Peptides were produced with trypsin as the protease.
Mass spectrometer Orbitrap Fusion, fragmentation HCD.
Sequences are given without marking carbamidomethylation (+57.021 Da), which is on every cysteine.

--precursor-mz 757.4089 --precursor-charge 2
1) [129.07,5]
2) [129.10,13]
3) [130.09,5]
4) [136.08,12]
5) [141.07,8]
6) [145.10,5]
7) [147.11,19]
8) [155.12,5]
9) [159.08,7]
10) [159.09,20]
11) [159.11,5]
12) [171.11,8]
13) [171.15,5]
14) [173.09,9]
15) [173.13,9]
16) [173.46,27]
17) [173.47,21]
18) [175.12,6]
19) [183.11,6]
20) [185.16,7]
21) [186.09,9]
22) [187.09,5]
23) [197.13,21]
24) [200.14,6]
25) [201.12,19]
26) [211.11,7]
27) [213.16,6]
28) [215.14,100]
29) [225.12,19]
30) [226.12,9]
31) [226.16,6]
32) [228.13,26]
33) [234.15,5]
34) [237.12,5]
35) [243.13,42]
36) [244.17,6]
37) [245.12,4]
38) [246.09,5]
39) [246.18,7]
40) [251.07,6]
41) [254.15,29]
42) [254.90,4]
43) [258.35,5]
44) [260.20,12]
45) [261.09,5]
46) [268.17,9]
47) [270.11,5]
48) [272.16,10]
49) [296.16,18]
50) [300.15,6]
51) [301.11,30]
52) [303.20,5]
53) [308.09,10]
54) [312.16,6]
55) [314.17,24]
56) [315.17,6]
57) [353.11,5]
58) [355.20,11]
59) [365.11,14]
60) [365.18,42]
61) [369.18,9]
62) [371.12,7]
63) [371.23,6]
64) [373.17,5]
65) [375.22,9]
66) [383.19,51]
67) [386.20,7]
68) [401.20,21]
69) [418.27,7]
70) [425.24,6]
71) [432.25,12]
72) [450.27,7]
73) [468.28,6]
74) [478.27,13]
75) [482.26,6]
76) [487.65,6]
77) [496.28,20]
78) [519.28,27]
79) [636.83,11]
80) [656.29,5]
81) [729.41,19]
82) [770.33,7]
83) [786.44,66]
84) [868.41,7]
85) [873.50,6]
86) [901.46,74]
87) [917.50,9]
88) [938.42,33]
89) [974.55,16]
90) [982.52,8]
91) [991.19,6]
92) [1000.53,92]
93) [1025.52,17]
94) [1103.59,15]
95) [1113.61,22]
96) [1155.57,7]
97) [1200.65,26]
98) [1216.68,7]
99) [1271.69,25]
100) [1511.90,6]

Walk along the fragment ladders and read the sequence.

Precursor (2+) at m/z 757.4089: neutral mass 1512.803 Da.

The y series goes from the C-terminus, and its starting value is water plus a proton (19.018):
y1 147.11: +128.09 = K
y2 246.18: +99.07 = V
y3 375.22: +129.04 = E
y4 432.25: +57.03 = G
y5 519.28: +87.03 = S
y7 729.41: +210.13 = a gap (could be L/I + P, in either order)
y8 786.44: +57.03 = G
y9 901.46: +115.02 = D
y10 1000.53: +99.07 = V
y11 1113.61: +113.08 = L/I
y12 1200.65: +87.04 = S
y13 1271.69: +71.04 = A
Step from the last y ion to MH+: 242.12 = a gap (could be E + L/I, or K + N, or N + Q, in either order)

Take a proton (1.007) as the start and read the b series from the N-terminus:
b2 243.13: +242.12 = a gap (could be E + L/I, or K + N, in either order)
b3 314.17: +71.04 = A
b4 401.20: +87.03 = S

The steps fix [242.12]ASLVDG[210.13]SGEVK, where a mass stands for residues that they leave open. Each L may be isoleucine.

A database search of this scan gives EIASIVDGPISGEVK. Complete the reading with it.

- EI: calculated 242.127, observed 242.12
- PI: calculated 210.137, observed 210.13
The peptide's calculated mass is 1512.804 Da.

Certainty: near certain
Peak annotations:
ion	m/z
a2	215.14
y10	1000.53
y9	901.46
y8	786.44
b4-18	383.19
b2	243.13
int IAS-18	254.15
y5	519.28
y12	1200.65
y13	1271.69
b3	314.17
y11	1113.61
b4	401.20
b5-18	496.28
y1	147.11
b2-18	225.12
int SI	201.12
y7	729.41
b3-18	296.16
y1-18	129.10
y4	432.25
int GPIS	355.20
int IAS	272.16
int VDGP	369.18
int SI-28	173.13
y3	375.22
int GPI	268.17
int AS-18	141.07
y10-18	982.52
int AS	159.08
int IV-28	185.16
y2	246.18
int IV	213.16
int SI-18	183.11
int ASIV	371.23
int DGP	270.11
int SGEV	373.17
y1-17	130.09